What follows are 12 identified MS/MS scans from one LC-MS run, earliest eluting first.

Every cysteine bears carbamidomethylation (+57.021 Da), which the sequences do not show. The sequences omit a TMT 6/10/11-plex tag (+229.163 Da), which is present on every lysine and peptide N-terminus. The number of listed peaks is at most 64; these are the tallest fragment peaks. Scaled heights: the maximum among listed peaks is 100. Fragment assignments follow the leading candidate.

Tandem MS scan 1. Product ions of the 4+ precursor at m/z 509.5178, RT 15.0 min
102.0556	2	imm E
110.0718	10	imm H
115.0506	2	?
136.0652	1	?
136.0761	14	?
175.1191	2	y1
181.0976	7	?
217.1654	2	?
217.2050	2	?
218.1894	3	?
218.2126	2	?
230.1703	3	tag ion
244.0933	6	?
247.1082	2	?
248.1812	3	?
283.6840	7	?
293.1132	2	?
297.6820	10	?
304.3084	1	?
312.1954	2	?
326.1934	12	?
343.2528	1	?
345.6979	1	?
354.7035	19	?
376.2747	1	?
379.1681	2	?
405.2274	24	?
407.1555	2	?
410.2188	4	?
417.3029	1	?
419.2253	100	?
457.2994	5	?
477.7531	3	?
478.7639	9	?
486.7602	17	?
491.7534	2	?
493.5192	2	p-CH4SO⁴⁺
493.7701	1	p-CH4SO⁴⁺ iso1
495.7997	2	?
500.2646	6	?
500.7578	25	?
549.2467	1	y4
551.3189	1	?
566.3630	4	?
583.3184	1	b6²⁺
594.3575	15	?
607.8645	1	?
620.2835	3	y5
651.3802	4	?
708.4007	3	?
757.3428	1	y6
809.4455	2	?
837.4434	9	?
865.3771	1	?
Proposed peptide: KTTNDM[Oxidation]IHAENMR
Confidence: good, 90%
Mods: oxidation on M6
Precursor mass error: +1.4 ppm
From protein: Moesin (Msn, O35763)

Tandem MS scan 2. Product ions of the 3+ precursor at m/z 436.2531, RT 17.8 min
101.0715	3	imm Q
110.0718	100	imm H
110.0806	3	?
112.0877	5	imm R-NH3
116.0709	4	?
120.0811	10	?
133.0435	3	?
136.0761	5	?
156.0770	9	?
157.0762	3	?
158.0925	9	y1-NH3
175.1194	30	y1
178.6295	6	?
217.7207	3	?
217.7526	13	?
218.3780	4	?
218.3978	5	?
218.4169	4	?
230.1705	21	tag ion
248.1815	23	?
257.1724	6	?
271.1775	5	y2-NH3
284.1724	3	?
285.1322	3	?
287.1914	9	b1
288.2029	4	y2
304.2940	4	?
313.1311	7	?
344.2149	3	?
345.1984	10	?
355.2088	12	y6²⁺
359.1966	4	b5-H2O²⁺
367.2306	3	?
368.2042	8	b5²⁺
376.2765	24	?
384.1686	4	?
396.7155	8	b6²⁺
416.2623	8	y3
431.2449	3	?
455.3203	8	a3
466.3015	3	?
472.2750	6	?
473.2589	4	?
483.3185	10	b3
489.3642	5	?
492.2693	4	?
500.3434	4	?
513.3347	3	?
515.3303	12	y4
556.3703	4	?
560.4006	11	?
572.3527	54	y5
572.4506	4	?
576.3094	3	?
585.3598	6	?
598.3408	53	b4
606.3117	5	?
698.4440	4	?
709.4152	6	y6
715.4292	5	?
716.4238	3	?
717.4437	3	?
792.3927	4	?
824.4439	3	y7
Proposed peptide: GPVDHGVQIR
Confidence: firm, 99%
Mods: only the fixed ones
Precursor mass error: +1.4 ppm

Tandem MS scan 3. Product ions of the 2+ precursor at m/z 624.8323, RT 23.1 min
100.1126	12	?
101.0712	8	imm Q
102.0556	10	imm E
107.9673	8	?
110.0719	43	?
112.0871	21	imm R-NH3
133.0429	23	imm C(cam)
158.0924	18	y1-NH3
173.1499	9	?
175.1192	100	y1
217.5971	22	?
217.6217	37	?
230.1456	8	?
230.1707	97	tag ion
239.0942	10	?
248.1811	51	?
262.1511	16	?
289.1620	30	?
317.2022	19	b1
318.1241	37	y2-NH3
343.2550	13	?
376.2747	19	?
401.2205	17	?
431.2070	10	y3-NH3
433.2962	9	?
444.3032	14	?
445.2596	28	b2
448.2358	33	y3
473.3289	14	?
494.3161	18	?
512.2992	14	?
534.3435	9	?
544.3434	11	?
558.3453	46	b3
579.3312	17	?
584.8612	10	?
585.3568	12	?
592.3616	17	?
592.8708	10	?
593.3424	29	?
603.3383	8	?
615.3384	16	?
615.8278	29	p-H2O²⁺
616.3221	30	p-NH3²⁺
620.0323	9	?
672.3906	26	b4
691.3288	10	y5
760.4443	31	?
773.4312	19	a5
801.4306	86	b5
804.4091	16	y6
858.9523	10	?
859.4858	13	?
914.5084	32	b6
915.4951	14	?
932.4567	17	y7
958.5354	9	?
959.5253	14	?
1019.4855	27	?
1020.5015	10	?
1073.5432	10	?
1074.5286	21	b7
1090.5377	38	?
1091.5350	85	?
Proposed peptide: SQLNELCR
Confidence: firm, 99%
Mods: only the fixed ones
Precursor mass error: +0.4 ppm
From protein: Spectrin repeat containing nuclear envelope protein 1 (Syne1, A0ABK0LEP2)

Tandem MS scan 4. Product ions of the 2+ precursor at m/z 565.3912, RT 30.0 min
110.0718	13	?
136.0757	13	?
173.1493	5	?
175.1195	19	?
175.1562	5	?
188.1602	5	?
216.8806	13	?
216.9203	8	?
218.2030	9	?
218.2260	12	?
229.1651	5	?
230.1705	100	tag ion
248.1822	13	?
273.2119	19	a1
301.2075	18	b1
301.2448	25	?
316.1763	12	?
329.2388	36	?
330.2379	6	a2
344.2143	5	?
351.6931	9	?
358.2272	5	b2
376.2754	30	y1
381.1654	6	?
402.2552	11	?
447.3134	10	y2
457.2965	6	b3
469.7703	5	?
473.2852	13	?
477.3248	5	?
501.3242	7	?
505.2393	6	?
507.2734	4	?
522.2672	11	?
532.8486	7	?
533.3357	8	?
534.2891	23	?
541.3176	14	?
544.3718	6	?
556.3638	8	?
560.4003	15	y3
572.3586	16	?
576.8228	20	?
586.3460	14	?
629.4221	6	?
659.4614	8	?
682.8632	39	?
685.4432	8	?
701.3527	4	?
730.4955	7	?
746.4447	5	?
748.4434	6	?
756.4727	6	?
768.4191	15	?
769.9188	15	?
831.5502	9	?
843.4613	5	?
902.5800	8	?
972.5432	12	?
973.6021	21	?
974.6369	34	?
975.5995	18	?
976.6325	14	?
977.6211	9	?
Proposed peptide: AGVLLAK
Confidence: good, 90%
Mods: only the fixed ones
Precursor mass error: +3.7 ppm
From protein: AarF domain containing kinase 2 (Predicted) (Adck2, A6IEV4)
Further peaks fit a co-eluting peptide: ATAVLAK/2 at m/z 566.38, with b2 402.2552, b4 572.3586, y4 659.4614, b5 685.4432, y6 831.5502

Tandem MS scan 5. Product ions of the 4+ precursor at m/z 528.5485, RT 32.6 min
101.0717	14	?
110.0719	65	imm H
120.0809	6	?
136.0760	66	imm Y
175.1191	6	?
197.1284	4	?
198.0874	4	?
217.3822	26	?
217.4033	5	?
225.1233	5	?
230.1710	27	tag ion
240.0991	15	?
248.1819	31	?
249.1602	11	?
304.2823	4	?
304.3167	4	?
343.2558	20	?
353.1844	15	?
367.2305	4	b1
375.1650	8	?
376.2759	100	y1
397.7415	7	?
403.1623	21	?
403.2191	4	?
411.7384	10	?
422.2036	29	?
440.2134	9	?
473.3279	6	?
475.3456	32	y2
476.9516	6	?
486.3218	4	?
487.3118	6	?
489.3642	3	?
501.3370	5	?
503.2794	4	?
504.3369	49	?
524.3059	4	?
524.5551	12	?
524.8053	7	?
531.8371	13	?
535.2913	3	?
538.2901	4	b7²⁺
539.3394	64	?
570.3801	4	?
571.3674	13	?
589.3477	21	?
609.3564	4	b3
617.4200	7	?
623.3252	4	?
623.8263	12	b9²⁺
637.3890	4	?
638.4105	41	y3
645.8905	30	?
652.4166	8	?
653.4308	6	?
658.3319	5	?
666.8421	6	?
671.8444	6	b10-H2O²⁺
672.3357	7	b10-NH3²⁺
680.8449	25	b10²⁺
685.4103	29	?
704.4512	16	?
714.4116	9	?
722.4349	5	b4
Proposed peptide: HIELHTDGNNIYVK
Confidence: firm, 99%
Mods: only the fixed ones
Precursor mass error: +3.4 ppm
From protein: Zinc finger protein 800 (Zfp800, A0A0G2JY61)

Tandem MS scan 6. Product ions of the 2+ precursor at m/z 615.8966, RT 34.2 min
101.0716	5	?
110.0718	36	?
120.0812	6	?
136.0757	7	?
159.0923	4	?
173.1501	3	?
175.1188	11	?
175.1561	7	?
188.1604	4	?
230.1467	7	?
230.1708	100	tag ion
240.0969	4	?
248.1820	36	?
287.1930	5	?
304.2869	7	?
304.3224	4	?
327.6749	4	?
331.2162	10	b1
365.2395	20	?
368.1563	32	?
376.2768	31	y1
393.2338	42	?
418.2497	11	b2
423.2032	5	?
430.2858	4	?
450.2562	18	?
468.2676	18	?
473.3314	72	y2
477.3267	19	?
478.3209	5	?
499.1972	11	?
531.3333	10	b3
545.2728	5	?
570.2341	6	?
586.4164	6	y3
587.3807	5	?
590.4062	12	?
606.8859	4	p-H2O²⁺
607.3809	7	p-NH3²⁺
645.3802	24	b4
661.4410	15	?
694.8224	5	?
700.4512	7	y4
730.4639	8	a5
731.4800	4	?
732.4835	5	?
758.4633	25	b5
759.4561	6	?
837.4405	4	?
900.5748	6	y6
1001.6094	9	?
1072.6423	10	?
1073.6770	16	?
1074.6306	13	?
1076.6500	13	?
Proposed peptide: TSINIPK
Confidence: firm, 99%
Mods: only the fixed ones
Precursor mass error: +3.0 ppm
From protein: Activating signal cointegrator 1 complex subunit 1 (Ascc1, G3V619)

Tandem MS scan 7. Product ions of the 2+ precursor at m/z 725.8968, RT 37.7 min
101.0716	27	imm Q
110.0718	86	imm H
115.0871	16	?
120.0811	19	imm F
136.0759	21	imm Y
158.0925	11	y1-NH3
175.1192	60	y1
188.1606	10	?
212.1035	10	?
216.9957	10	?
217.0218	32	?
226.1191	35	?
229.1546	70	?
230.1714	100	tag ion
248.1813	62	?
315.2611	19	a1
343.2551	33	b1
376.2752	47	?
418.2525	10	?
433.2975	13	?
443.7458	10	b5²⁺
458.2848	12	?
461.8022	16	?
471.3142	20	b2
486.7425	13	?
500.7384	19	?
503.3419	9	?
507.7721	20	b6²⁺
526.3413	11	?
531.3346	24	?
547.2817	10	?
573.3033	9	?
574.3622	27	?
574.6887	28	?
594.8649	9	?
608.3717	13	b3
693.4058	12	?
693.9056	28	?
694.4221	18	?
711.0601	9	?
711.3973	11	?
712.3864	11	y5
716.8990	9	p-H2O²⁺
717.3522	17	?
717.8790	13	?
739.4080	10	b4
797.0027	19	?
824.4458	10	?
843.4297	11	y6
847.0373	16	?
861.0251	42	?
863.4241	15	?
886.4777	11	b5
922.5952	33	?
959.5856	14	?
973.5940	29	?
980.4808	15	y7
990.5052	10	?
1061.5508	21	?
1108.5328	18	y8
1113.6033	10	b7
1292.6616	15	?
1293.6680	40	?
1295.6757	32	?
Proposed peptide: LQHMFQVYR
Confidence: firm, 99%
Mods: only the fixed ones
Precursor mass error: +2.5 ppm

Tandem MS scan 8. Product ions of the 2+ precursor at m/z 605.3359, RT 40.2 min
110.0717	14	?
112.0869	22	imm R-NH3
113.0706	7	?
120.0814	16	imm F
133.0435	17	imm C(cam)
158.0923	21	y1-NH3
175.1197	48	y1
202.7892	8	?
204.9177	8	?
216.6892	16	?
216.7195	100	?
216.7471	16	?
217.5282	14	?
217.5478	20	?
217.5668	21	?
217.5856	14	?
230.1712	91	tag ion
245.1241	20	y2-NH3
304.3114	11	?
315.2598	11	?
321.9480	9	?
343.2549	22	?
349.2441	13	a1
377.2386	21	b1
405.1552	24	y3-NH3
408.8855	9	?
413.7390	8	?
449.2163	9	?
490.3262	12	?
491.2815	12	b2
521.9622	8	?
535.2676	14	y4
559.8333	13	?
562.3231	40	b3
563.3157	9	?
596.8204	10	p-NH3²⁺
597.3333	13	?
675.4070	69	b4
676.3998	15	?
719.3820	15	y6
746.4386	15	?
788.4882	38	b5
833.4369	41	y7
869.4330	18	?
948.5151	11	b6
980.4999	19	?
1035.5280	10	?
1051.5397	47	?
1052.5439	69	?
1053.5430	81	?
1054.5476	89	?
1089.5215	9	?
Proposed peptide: FNAILCSR
Confidence: firm, 99%
Mods: only the fixed ones
Precursor mass error: +2.8 ppm

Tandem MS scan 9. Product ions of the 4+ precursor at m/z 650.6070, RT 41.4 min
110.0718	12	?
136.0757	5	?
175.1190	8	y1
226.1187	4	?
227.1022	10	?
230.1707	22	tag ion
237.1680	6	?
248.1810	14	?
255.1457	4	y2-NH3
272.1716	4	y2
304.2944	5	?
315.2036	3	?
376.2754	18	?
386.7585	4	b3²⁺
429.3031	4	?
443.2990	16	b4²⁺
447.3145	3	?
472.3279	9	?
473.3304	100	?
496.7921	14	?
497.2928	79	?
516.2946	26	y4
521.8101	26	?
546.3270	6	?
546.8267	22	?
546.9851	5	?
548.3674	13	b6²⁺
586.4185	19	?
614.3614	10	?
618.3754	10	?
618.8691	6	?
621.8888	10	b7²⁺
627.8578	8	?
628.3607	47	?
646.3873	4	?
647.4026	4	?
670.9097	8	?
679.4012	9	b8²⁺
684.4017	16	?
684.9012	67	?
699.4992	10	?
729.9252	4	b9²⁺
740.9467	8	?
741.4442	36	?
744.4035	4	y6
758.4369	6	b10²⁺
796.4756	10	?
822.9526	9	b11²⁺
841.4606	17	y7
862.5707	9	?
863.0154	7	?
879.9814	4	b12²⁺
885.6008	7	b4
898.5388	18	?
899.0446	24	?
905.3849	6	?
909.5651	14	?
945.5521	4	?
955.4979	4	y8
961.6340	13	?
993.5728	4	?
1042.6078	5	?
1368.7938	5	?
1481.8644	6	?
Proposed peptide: KANIPIM[Oxidation]DTGENPEVPFPR
Confidence: firm, 99%
Mods: oxidation on M7
Precursor mass error: +4.1 ppm
From protein: V-type proton ATPase 116 kDa subunit a 1 (Atp6v0a1, P25286)

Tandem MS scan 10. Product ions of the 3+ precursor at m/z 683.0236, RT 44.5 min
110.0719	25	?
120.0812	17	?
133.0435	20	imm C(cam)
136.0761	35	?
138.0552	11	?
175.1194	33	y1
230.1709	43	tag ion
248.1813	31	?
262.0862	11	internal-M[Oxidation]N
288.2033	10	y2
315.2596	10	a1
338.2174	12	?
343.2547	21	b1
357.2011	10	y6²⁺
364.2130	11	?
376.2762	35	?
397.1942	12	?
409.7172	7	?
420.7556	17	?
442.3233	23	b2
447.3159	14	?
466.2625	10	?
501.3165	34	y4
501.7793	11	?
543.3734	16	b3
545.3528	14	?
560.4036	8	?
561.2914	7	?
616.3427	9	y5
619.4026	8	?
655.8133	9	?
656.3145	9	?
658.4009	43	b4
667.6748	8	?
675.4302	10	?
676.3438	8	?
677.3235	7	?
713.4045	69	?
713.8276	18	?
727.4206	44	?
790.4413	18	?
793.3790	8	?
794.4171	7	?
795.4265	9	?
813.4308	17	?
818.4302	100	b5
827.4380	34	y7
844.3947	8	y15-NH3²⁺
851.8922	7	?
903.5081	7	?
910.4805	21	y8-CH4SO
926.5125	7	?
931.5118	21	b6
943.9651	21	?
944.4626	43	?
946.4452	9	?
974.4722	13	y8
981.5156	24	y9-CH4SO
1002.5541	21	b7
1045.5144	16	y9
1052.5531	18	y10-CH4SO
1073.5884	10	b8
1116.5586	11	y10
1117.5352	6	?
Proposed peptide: LVTDCIAAM[Oxidation]NPDNVLR
Confidence: firm, 99%
Mods: oxidation on M9
Precursor mass error: +2.4 ppm
From protein: 3'(2'),5'-bisphosphate nucleotidase 1 (Bpnt1, Q9Z1N4)

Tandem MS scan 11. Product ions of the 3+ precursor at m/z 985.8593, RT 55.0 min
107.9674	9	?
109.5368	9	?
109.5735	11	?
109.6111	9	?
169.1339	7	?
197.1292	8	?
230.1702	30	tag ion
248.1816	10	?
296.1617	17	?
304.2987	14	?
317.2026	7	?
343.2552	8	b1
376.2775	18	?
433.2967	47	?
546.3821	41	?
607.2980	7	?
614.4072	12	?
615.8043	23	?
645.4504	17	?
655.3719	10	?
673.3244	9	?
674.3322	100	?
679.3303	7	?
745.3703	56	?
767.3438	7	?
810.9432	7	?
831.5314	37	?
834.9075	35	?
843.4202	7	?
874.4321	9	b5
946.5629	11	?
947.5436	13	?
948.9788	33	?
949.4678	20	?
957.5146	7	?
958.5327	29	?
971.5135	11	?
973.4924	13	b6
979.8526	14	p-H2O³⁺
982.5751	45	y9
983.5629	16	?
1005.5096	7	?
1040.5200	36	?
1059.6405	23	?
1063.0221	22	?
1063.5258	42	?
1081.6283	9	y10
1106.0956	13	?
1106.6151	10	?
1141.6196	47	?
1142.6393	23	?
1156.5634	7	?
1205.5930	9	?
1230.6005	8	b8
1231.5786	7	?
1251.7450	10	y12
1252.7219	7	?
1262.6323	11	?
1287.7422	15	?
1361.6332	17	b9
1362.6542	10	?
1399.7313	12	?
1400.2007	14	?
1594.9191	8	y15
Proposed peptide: LQCENVQEMPVFGIVPAIIQTPSR
Confidence: good, 90%
Mods: only the fixed ones
Precursor mass error: -0.0 ppm
From protein: ADAM metallopeptidase domain 9 (Adam9, A0ABK0LPS1)

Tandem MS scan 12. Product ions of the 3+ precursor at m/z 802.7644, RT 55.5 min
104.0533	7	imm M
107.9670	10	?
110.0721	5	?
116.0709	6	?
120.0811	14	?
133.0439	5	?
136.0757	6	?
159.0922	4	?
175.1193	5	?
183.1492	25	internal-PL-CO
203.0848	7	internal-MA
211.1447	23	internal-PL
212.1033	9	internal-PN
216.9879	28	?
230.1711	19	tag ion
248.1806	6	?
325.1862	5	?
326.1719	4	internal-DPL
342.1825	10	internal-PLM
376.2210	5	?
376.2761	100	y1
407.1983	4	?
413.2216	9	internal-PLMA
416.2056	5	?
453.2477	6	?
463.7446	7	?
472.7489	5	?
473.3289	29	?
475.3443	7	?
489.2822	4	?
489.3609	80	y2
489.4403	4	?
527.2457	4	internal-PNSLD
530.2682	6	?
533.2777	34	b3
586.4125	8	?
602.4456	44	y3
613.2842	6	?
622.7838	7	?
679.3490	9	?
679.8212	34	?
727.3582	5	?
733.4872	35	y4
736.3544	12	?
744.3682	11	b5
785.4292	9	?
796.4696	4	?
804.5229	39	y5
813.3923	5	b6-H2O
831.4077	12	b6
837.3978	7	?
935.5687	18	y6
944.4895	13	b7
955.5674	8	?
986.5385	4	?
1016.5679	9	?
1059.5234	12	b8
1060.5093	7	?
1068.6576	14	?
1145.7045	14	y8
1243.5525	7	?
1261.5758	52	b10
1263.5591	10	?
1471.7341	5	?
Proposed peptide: DSTPNSLDSDPLMAMLLK
Confidence: firm, 99%
Mods: only the fixed ones
Precursor mass error: +5.2 ppm
From protein: Neuron navigator 1 (Nav1, D4A5I4)

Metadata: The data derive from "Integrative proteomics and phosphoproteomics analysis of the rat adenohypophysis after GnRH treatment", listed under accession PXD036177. Species: Rattus norvegicus. Recorded for this sample: material: adenohypophysis; multiplexed conditions: negative control and GnRH (gonadorelin) treated. The digesting enzyme was trypsin. The measurements used Q Exactive HF as the mass spectrometer and HCD for fragmentation.